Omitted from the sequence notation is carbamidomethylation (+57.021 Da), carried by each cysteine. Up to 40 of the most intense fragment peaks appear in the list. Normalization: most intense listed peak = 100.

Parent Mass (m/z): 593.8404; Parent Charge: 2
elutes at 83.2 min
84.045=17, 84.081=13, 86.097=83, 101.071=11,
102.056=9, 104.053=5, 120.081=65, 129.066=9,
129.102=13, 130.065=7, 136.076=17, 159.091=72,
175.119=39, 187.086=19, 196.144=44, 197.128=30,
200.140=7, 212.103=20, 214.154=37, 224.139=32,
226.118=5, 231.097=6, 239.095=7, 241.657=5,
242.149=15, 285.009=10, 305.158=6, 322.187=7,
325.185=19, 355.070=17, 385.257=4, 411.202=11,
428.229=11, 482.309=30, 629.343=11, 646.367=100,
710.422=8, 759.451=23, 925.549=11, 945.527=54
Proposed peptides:
1. QLWLPNLFR (0.50)
2. QIWLPNLFR (0.50)
These differ only by I and L, which have the same mass.
Neutral mass: 1185.666 Da
Fragment annotation (best match):
84.045=17 "imm Q-NH3", 84.081=13 "?", 86.097=83 "imm L/I", 101.071=11 "a1",
102.056=9 "?", 104.053=5 "?", 120.081=65 "imm F", 129.066=9 "?",
129.102=13 "?", 130.065=7 "?", 136.076=17 "?", 159.091=72 "imm W",
175.119=39 "y1", 187.086=19 "?", 196.144=44 "?", 197.128=30 "?",
200.140=7 "?", 212.103=20 "int(PN)", 214.154=37 "a2", 224.139=32 "b2-H2O",
226.118=5 "?", 231.097=6 "?", 239.095=7 "?", 241.657=5 "?",
242.149=15 "b2", 285.009=10 "?", 305.158=6 "y2-NH3", 322.187=7 "y2",
325.185=19 "int(LPN)", 355.070=17 "?", 385.257=4 "?", 411.202=11 "b3-NH3",
428.229=11 "b3", 482.309=30 "?", 629.343=11 "y5-NH3", 646.367=100 "y5",
710.422=8 "?", 759.451=23 "y6", 925.549=11 "?", 945.527=54 "y7"

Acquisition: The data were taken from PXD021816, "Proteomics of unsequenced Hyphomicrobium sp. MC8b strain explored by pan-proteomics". This one is from Hyphomicrobium sp. MC8b. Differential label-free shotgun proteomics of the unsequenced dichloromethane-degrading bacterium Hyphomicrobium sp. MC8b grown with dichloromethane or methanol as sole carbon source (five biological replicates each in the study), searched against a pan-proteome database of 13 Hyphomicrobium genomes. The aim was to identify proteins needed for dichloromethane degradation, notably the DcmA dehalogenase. Cell pellets lysed in LDS buffer with bead beating; short SDS-PAGE, single gel band in-gel trypsin digestion; nanoLC C18 90-min gradient on Q Exactive HF, Top20 data-dependent HCD, label-free quantification. The sample: strain: MC8b; material: cells; medium: mineral minimal medium; time: exponential phase; genome: PRJEB40967. Enzyme used for proteolysis: trypsin. The measurements were made on Q Exactive HF.